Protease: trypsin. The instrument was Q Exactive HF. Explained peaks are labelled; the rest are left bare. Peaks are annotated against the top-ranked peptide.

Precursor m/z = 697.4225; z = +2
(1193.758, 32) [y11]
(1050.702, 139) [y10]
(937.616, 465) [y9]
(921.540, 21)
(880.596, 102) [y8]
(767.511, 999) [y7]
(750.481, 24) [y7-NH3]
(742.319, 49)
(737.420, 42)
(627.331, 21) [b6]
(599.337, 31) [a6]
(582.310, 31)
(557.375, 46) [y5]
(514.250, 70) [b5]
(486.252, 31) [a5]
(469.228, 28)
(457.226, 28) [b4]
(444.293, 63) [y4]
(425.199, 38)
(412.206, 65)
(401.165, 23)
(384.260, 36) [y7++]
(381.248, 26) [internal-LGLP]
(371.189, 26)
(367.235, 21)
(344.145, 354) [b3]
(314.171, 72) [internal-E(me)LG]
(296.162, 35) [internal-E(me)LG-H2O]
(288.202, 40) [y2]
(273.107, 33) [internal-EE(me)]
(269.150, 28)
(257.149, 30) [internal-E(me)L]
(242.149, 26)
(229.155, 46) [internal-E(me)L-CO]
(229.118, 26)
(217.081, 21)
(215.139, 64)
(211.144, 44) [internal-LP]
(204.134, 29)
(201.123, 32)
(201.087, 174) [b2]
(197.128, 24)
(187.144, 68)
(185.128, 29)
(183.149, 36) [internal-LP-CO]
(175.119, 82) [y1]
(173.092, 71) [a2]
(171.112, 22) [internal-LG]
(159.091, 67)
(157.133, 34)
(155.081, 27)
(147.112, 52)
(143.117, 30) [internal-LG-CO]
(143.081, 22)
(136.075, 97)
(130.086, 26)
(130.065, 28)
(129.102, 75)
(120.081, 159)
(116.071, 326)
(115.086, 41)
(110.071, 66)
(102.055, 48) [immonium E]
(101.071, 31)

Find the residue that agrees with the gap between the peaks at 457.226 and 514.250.
That is a gap of 57.024, so it matches glycine (G) (residue mass 57.021).

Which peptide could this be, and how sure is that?
AEE(me)LGLPILGVLR - 0.90

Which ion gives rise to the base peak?
Identity of m/z 767.511: y7 - the last 7 residues (PILGVLR), charge 1+.